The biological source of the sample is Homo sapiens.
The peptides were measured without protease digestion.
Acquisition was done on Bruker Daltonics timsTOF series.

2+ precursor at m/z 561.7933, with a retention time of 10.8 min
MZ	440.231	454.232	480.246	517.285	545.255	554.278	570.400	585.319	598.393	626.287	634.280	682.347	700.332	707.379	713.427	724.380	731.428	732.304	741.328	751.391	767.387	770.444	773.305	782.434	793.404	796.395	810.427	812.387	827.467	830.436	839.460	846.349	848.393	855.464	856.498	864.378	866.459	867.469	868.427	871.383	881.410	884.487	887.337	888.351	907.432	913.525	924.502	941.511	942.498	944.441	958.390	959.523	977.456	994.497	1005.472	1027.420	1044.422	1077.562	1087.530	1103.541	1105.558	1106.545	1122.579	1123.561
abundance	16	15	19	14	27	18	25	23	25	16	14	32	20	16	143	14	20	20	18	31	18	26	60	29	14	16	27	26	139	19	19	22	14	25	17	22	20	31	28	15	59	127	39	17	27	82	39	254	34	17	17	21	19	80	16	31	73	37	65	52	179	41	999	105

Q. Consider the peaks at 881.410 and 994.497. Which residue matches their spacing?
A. The observed gap, 113.087, agrees with the residue mass of leucine or isoleucine (L/I), 113.084.

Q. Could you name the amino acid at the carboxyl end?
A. Y, that is, tyrosine.

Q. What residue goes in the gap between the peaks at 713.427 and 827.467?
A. Delta = 114.040; match: asparagine (N) (residue mass 114.043).

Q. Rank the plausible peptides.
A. KIRSLDNGGY
Estimated probability: 99%

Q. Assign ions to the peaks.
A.
| m/z | ion |
|---|---|
| 881.410 | y8 |
| 994.497 | y9 |
| 598.393 | b5 |
| 713.427 | b6 |
| 827.467 | b7 |
| 884.487 | b8 |
| 941.511 | b9 |
| 864.378 | y8-NH3 |
| 977.456 | y9-NH3 |
| 810.427 | b7-NH3 |
| 867.469 | b8-NH3 |
| 924.502 | b9-NH3 |
| 570.400 | a5 |
| 856.498 | a8 |
| 913.525 | a9 |
| 1122.579 | parent |

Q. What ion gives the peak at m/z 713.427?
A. The ion observed at m/z 713.427 is b6. It represents the first 6 residues (KIRSLD), charge 1+.

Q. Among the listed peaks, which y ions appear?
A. y8 and y9.

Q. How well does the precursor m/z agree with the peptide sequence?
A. theoretical_mz=561.7987; error=-9.7 ppm.